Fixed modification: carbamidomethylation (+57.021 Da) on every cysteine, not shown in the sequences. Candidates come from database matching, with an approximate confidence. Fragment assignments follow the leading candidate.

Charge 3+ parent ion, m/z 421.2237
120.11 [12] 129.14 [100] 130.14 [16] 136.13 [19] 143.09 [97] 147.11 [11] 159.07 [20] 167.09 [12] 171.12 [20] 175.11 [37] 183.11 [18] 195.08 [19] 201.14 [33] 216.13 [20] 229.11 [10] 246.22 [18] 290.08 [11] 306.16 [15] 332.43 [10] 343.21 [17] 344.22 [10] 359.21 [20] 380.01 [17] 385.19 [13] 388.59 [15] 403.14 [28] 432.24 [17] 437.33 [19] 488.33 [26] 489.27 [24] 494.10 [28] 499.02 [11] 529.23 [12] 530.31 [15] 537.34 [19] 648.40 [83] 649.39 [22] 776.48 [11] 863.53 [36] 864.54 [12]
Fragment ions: 175.11 (y1 +R); 246.22 (y2 +A); 359.21 (y3 +I); 488.33 (y4 +E); 648.40 (y5 +C); 776.48 (y6 +K); 863.53 (y7 +S); 432.24 (y7^2); 171.12 (b2 +GL); 537.34 (y9-H2O^2); 143.09 (a2); 649.39 (y5 iso1); 864.54 (y7 iso1)
Peptide: GLEVSKCEIAR (99%)
Modified residues: only the fixed ones
Elemental formula: C52H92N16O18S
Intensity explained: 44%
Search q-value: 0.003
Organism: Mus musculus
Measured neutral mass: 1260.649 Da

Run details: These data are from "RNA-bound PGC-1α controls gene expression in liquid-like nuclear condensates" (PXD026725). Sampled organism(s): Mus musculus. Proteolytic enzyme: trypsin. MS2 resolution: low (0.5 m/z tolerance).